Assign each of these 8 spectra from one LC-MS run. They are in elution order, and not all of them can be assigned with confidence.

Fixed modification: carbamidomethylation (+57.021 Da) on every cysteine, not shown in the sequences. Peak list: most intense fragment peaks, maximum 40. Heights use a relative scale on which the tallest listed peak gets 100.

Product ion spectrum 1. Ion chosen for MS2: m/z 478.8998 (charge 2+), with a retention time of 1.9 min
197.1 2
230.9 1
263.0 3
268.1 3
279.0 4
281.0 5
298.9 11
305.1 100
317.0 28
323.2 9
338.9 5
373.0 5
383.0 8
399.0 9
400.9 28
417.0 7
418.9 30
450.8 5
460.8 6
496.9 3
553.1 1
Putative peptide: unassigned
Precursor neutral mass: 955.785 Da

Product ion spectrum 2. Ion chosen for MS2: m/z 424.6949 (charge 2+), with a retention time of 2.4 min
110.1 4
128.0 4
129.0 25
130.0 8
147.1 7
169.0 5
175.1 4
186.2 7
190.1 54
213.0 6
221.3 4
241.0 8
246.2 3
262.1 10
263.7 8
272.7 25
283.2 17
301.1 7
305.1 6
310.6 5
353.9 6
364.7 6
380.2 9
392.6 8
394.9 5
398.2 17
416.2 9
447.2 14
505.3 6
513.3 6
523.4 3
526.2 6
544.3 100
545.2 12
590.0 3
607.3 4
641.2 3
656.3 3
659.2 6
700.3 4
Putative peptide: (+42.01)-M(+15.99)DPGKDK
Confidence: 85%
Formula: C34H57N9O14S; Precursor neutral mass: 847.375 Da
Fragment ions: y(1)-H2O at 129.0, y(1) at 147.1, b(1) at 190.1, y(2) at 262.1, y(5)++ at 272.7, b(2) at 305.1, y(4) at 447.2, y(5)-H2O at 526.2, y(5) at 544.3, y(5) isotope at 545.2, y(6) at 659.2

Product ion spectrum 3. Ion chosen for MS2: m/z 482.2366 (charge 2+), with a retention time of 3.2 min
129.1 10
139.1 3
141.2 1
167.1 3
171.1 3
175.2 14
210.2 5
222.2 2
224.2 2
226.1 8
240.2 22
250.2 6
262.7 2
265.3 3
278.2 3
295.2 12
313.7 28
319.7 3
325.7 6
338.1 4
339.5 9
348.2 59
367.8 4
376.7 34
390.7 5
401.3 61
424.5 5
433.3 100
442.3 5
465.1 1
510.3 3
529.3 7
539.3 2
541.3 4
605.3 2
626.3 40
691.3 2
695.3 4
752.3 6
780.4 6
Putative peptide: no confident match
Precursor neutral mass: 962.459 Da

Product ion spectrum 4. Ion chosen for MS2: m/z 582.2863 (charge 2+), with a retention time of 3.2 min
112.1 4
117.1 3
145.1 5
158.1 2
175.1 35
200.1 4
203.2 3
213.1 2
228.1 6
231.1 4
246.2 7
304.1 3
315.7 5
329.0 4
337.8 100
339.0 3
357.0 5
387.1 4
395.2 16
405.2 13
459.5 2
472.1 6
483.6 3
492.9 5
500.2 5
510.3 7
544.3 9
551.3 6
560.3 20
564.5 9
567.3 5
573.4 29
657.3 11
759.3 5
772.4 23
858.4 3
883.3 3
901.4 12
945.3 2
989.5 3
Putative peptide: SGTEDLRTER
Confidence: 95%
Formula: C45H78N16O20; Precursor neutral mass: 1162.558 Da
Fragment ions: a(2) at 117.1, b(2) at 145.1, y(1)-NH3 at 158.1, y(1) at 175.1, b(3)-H2O at 228.1, b(3) at 246.2, y(2) at 304.1, y(5)++ at 337.8, b(4)-H2O at 357.0, y(6)++ at 395.2, y(3) at 405.2, b(5)-H2O at 472.1, y(8)++ at 510.3, y(4)-NH3 at 544.3, precursor-H2O++ at 573.4, y(5)-NH3 at 657.3, b(7) at 759.3, y(6)-NH3 at 772.4, y(7)-NH3 at 901.4, b(9) at 989.5

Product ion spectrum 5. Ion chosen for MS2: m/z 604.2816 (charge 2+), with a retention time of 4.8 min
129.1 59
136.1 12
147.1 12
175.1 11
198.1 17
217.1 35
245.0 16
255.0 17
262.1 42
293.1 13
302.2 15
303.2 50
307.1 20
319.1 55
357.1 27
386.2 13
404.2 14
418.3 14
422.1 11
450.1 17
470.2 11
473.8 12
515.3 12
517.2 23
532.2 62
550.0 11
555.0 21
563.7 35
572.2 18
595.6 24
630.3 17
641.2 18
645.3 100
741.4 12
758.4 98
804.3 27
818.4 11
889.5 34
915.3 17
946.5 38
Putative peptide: KFQYGNYCK
Confidence: 90%
Formula: C55H78N14O15S; Precursor neutral mass: 1206.549 Da
Fragment ions: y(1)-H2O at 129.1, Imm-Y at 136.1, y(1) at 147.1, y(2) at 307.1, b(3)-H2O at 386.2, b(3) at 404.2, y(3) at 470.2, y(5) at 641.2, y(6) at 804.3, y(7)-NH3 at 915.3

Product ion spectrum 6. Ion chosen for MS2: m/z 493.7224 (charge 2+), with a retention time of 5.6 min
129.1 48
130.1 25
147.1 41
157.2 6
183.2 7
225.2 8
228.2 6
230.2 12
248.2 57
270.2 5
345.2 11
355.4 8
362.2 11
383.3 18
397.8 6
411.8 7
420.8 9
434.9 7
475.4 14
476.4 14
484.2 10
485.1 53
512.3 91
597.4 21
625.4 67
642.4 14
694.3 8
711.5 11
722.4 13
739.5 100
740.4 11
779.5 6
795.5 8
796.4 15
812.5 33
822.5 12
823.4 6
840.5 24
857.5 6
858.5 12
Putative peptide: unassigned
Precursor neutral mass: 985.430 Da

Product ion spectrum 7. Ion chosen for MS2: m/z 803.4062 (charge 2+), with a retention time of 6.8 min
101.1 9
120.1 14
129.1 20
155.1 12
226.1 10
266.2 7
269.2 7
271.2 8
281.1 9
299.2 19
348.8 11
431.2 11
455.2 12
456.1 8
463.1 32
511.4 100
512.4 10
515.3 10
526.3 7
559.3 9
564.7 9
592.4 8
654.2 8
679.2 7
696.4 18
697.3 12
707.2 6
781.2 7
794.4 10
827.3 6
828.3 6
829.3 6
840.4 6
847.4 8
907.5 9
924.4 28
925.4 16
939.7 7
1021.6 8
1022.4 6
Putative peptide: unknown
Precursor neutral mass: 1604.798 Da

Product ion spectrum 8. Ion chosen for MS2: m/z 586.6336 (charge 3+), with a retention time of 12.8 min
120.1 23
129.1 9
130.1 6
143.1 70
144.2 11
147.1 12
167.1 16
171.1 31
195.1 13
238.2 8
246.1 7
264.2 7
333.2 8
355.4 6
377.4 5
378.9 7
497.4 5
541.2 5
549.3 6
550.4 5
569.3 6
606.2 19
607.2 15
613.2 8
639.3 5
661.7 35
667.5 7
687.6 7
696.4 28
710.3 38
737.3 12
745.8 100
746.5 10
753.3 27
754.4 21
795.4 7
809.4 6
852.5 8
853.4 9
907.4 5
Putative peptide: unidentified
Precursor neutral mass: 1756.879 Da

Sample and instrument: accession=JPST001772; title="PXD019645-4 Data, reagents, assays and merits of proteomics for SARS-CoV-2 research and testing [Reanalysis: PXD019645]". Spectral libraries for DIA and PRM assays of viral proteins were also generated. Cell lysates digested, fractionated, analysed by LC-MS/MS on an Orbitrap Fusion Lumos. The protease used was trypsin. Analysis was carried out on Orbitrap Fusion Lumos. Fragments were measured at unit resolution, so match them within 0.5 m/z.